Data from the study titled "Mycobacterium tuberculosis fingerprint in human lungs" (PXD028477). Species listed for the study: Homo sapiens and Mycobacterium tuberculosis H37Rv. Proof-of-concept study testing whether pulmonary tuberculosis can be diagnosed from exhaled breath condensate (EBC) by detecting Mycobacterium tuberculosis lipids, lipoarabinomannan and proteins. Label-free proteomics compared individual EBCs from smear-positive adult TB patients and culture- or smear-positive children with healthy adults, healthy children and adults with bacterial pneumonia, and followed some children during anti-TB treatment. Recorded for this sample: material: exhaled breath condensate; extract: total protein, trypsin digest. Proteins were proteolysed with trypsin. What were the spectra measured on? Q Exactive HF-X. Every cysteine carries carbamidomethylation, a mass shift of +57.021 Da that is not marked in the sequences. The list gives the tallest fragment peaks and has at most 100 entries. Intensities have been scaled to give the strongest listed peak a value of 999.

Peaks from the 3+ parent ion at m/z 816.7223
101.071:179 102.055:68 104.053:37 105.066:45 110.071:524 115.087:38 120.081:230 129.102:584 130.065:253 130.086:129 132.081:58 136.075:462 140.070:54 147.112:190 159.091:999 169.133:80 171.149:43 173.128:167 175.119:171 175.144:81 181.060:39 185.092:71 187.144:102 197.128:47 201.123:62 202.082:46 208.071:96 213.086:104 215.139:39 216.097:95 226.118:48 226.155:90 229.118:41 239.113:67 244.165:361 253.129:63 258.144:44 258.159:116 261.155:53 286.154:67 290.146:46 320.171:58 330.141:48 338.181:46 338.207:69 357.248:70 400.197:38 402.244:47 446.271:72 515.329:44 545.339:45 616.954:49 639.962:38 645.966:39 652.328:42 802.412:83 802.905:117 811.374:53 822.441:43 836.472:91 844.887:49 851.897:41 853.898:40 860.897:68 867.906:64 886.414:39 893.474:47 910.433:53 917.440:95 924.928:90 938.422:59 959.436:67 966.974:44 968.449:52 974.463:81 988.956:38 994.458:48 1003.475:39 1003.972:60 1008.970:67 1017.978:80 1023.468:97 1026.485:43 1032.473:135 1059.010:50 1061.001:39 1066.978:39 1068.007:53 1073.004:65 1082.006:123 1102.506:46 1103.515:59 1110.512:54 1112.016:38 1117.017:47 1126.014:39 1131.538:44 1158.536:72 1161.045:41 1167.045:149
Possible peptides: none found
Precursor neutral mass: 2447.145 Da